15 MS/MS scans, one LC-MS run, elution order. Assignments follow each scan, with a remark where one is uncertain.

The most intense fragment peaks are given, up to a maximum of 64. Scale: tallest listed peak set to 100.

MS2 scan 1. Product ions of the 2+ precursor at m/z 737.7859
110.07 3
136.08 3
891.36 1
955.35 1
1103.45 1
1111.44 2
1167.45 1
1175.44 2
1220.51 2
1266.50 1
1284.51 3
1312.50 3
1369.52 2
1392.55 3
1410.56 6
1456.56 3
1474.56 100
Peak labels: 110.07 immonium H, 136.08 immonium Y, 891.36 b9-64, 955.35 b9, 1103.45 y11-64, 1111.44 b11-64, 1167.45 y11, 1175.44 b11, 1266.50 y12-64, 1284.51 a12, 1312.50 b12, 1369.52 b13, 1474.56 p
Best match: GSYGGM(ox)DRDYGHGS 0.90
Theoretical neutral mass: 1473.5579 Da
Matched intensity: 90%
Backbone bonds with an ion: 5 of 13
Source protein: DBIRD complex subunit ZNF326 (ZNF326, Q5BKZ1)
Residues: 29-42
Residues the ladder does not order: G1-Y3, G4-D9, Y10-G11

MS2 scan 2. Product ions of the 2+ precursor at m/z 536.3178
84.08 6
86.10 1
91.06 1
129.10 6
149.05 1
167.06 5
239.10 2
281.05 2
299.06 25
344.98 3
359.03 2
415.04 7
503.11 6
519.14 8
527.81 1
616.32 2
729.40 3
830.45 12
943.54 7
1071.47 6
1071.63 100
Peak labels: 84.08 immonium K-17, 86.10 immonium L/I, 527.81 p-17^2, 616.32 y5, 729.40 y6, 830.45 y7, 943.54 y8
Best match: KLTIQNRQA 0.85; or something else 0.15
Theoretical neutral mass: 1070.6196 Da
Matched intensity: 16%
Backbone bonds with an ion: 4 of 8
Source protein: Large ribosomal subunit protein uL11 (RPL12, P30050)
Residues: 61-69
Residues the ladder does not order: Q5-A9

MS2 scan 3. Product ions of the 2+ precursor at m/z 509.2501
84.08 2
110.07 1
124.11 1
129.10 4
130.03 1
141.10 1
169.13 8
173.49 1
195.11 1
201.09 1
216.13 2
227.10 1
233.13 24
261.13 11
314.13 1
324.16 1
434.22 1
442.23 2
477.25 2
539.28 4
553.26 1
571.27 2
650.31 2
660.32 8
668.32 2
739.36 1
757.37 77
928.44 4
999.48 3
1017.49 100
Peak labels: none
Best match: unidentified

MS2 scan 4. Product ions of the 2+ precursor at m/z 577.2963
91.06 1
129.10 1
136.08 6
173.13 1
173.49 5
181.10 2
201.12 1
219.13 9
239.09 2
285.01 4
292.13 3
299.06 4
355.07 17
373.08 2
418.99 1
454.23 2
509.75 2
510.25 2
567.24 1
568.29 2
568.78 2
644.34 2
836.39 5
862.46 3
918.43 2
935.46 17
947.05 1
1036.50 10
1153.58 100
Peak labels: 136.08 immonium Y, 201.12 y2-18, 219.13 y2, 292.13 b2, 509.75 b9-18^2, 510.25 b9-17^2, 568.29 p-18^2, 568.78 p-17^2, 836.39 b7, 862.46 y8, 918.43 b8-17, 935.46 b8, 1036.50 b9, 1153.58 p
Best match: YQNKSTNVTV 0.90
Theoretical neutral mass: 1152.5775 Da
Matched intensity: 78%
Backbone bonds with an ion: 4 of 9
Source protein: DBIRD complex subunit ZNF326 (ZNF326, Q5BKZ1)
Residues: 222-231
Residues the ladder does not order: Y1-Q2, N3-N7

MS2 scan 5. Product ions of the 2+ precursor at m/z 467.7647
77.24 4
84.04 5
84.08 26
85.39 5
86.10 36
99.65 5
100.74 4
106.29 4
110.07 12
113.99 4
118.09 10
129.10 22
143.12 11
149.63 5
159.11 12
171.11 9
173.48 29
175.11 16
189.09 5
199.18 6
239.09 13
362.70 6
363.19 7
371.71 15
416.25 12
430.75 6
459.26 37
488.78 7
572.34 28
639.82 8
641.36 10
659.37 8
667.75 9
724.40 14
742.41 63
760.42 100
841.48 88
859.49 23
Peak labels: 84.08 immonium K-17, 86.10 immonium L/I, 175.11 y2, 189.09 int. TS, 363.19 y4, 371.71 b8-18^2, 459.26 b5, 572.34 b6, 641.36 b7-18, 659.37 b7, 742.41 b8-18, 760.42 b8, 841.48 b9-18, 859.49 b9
Best match: KTSAALSTVG 0.95
Theoretical neutral mass: 933.5131 Da
Matched intensity: 68%
Backbone bonds with an ion: 5 of 9
Source protein: Tumor protein D54 (TPD52L2, O43399)
Residues: 139-148
Residues the ladder does not order: K1-A5

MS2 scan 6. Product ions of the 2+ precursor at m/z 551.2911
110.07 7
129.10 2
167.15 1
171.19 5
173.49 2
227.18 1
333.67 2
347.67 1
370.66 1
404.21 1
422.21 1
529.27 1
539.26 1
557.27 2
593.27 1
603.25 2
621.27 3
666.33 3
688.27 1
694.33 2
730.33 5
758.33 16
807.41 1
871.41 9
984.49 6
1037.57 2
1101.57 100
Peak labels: 110.07 immonium H, 370.66 b6-18^2, 557.27 b5-64, 593.27 a5, 603.25 b5-18, 621.27 b5, 694.33 b6-64, 730.33 a6, 758.33 b6, 807.41 b7-64, 871.41 b7, 984.49 b8, 1101.57 p
Best match: RM(ox)TESHLLV 0.85; or something else 0.15
Theoretical neutral mass: 1100.5648 Da
Matched intensity: 86%
Backbone bonds with an ion: 4 of 8
Source protein: DCC-interacting protein 13-alpha (APPL1, Q9UKG1)
Residues: 539-547
Residues the ladder does not order: R1-S5

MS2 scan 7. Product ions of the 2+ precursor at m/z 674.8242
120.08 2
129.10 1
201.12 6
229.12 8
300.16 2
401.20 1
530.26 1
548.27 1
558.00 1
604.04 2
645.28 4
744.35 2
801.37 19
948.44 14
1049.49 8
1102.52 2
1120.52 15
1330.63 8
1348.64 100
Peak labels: none
Best match: no peptide assigned

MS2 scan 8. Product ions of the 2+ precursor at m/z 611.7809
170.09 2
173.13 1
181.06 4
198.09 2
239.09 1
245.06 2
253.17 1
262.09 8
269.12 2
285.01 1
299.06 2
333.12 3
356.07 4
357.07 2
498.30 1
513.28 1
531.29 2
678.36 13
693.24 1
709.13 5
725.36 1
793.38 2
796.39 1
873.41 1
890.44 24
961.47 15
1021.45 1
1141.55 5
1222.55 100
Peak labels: 198.09 b2-64, 245.06 b2-17, 262.09 b2, 269.12 b3-64, 333.12 b3, 513.28 int. DLRQ, 678.36 y5, 725.36 int. PDLRQD, 793.38 y6, 873.41 y7-17, 890.44 y7, 961.47 y8, 1222.55 p
Best match: NM(ox)APDLRQDF 0.90
Theoretical neutral mass: 1221.5448 Da
Matched intensity: 84%
Backbone bonds with an ion: 4 of 9
Source protein: Alpha-adducin (ADD1, P35611)
Residues: 40-49
Residues the ladder does not order: N1-M2, L6-F10

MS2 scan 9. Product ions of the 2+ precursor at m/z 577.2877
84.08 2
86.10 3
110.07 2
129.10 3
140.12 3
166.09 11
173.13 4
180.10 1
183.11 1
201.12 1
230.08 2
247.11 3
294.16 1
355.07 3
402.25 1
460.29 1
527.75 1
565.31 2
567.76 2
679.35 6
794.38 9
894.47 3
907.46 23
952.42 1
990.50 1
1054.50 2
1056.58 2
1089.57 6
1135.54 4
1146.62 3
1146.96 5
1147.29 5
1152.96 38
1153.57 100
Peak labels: 86.10 immonium L/I, 183.11 b2-64, 247.11 b2, 402.25 y3, 527.75 y8^2, 565.31 y4, 679.35 y5, 794.38 y6, 907.46 y7, 990.50 y8-64, 1054.50 y8, 1153.57 p
Best match: VM(ox)LDNYRNL 0.98
Theoretical neutral mass: 1152.5597 Da
Matched intensity: 60%
Backbone bonds with an ion: 6 of 8
Residues the ladder does not order: R7-L9

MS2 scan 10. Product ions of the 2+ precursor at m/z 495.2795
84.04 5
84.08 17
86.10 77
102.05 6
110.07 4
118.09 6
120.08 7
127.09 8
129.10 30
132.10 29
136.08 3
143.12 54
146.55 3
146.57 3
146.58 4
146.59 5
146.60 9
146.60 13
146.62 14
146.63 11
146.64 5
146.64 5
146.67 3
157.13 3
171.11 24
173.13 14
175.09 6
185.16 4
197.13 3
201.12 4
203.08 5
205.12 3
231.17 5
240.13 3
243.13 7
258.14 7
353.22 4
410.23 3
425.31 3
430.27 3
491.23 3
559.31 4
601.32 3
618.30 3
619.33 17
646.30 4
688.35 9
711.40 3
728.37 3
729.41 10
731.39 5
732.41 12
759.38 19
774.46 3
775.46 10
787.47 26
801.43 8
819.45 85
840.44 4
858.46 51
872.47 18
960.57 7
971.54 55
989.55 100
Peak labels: 84.04 immonium E-18, 84.08 immonium K-17, 86.10 immonium L/I, 102.05 immonium E, 132.10 y1, 143.12 a2, 171.11 b2, 173.13 int. LS-28, 201.12 int. LS, 240.13 b3-18, 243.13 y2-18, 258.14 b3, 353.22 b4-18, 410.23 y7^2, 430.27 int. SLKT, 491.23 y4, 601.32 y5-18, 619.33 y5, 711.40 b7-18, 729.41 b7, 732.41 y6, 801.43 y7-18, 819.45 y7, 840.44 b8-18, 858.46 b8, 989.55 p
Best match: GLSLKTEEL 0.98
Theoretical neutral mass: 988.5441 Da
Matched intensity: 62%
Backbone bonds with an ion: 6 of 8
Source protein: Sodium/bile acid cotransporter 7 (SLC10A7, Q0GE19)
Residues: 55-63
Residues the ladder does not order: G1-L2, T6-E7

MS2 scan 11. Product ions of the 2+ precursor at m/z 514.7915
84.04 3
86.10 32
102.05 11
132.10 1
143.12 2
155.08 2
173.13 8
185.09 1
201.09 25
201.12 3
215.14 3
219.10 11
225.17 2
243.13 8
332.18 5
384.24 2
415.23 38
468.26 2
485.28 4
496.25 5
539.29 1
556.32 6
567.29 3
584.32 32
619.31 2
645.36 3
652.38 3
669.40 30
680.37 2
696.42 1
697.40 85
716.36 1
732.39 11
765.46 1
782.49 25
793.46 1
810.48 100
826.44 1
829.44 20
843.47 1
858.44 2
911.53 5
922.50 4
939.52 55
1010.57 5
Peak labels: 86.10 immonium L/I, 102.05 immonium E, 201.09 y2-18, 215.14 int. LE-28, 219.10 y2, 243.13 int. LE, 332.18 y3, 384.24 b3, 496.25 b4-17, 556.32 a5, 567.29 b5-17, 584.32 b5, 669.40 a6, 680.37 b6-17, 697.40 b6, 782.49 a7, 793.46 b7-17, 810.48 b7, 911.53 a8, 922.50 b8-17, 939.52 b8
Best match: RLNEALLEA 0.90
Theoretical neutral mass: 1027.5662 Da
Matched intensity: 79%
Backbone bonds with an ion: 5 of 8
Source protein: Patatin-like phospholipase domain-containing protein 2 (PNPLA2, Q96AD5)
Residues: 303-311
Residues the ladder does not order: R1-N3, E4-A5

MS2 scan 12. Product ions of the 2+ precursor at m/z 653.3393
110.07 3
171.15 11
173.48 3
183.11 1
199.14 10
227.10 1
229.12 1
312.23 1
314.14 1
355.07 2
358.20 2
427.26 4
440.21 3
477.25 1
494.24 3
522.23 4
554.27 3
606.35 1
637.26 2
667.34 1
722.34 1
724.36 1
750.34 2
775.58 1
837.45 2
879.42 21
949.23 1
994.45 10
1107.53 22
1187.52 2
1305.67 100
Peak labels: 110.07 immonium H, 171.15 a2, 199.14 b2, 227.10 int. PE, 229.12 int. LD, 312.23 b3, 314.14 int. PDT, 358.20 y3, 427.26 b4, 440.21 y8^2, 477.25 y4-18, 522.23 int. PDTAH, 554.27 y10^2, 667.34 y6, 879.42 y8, 994.45 y9, 1107.53 y10, 1305.67 p
Best match: VVLDPDTAHPEL 0.90
Theoretical neutral mass: 1304.6612 Da
Matched intensity: 90%
Backbone bonds with an ion: 5 of 11
Source protein: Butyrophilin subfamily 2 member A2 (BTN2A2, Q8WVV5)
Residues: 329-340
Residues the ladder does not order: P5-D6, T7-H9, P10-L12

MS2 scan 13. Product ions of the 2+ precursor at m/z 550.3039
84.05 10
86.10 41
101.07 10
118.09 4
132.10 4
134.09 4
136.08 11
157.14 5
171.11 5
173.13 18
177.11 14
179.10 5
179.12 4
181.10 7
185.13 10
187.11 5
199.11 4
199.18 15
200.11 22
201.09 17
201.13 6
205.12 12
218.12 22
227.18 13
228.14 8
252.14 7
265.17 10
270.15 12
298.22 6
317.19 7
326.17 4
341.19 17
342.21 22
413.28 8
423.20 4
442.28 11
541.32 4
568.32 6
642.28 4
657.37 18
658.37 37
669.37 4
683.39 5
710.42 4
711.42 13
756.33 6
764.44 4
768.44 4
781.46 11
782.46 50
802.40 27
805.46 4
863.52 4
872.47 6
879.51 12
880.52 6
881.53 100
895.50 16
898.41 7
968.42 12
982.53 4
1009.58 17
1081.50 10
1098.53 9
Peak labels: 84.05 immonium E-18, 86.10 immonium L/I, 118.09 y1, 157.14 a2, 185.13 b2, 187.11 y2-18, 205.12 y2, 298.22 b3, 802.40 y9, 895.50 b10, 982.53 b11
Best match: ALLPGSEAGVSV 0.65; or something else 0.35
Likely co-fragmented peptide: LLDVPTAAVQA, 2+, precursor 549.32. Ions: 218.12 y2, 227.18 b2, 317.19 y3, 342.21 b3, 657.37 y7, 710.42 b7, 781.46 b8, 880.52 b9

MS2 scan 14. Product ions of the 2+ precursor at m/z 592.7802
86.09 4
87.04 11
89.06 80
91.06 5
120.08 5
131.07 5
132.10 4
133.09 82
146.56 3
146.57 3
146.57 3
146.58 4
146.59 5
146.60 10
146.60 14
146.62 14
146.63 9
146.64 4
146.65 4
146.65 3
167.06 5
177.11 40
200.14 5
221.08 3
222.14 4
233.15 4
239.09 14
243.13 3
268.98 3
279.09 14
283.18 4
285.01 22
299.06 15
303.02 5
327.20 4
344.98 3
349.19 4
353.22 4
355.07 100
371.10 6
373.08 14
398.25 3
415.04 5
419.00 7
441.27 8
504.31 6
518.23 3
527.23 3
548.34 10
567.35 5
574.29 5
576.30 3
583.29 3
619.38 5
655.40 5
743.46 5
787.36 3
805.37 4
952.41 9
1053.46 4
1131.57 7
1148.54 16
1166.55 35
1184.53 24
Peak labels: 86.09 immonium L/I, 120.08 immonium F, 132.10 y1, 200.14 a2, 233.15 y2, 787.36 b7-18, 805.37 b7, 952.41 b8, 1053.46 b9
Best match: QVISDFDM(ox)TL 0.25; or something else 0.75

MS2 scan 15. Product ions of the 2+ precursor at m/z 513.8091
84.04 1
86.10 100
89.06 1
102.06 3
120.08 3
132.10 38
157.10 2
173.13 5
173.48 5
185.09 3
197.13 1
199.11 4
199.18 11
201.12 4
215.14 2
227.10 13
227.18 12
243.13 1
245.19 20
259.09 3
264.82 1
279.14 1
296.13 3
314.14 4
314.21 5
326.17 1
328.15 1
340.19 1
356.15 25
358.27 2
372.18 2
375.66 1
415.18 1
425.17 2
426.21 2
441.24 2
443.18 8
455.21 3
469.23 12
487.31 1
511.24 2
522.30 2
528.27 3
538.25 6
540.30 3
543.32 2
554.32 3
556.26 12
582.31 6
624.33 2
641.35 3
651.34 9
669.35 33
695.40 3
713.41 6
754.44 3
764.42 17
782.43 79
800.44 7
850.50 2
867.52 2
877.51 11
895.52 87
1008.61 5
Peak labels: 84.04 immonium E-18, 86.10 immonium L/I, 102.06 immonium E, 132.10 y1, 157.10 int. SP-28, 173.13 int. LS-28, 185.09 int. SP, 199.11 int. PE-28, 199.18 a2, 201.12 int. LS, 215.14 int. EI-28, 227.10 int. PE, 227.18 b2, 243.13 int. EI, 245.19 y2, 259.09 int. EE, 296.13 int. SPE-18, 314.14 int. SPE, 314.21 b3, 356.15 int. PEE, 358.27 y3, 372.18 int. EEI, 443.18 int. SPEE, 469.23 int. PEEI, 487.31 y4, 522.30 b5-18, 540.30 b5, 582.31 int. PEEIL, 641.35 a6, 651.34 b6-18, 669.35 b6, 695.40 y6-18, 713.41 y6, 754.44 a7, 764.42 b7-18, 782.43 b7, 800.44 y7, 867.52 a8, 877.51 b8-18, 895.52 b8
Best match: LLSPEEILL 0.60; or SPEELLILL 0.35
Different peptides fit this precursor.

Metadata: Material from Homo sapiens was analysed. Experimental condition: run type: fraction series; strain: SK-N-MC expressing HLA-A*02:01; material: cells; health: Ewing sarcoma; treatment: untreated; extract: HLA class I peptides (bb7.2 immunoprecipitation); fraction: 10. Proteolytic digestion was not part of the sample preparation. The instrument in this experiment was Orbitrap Fusion.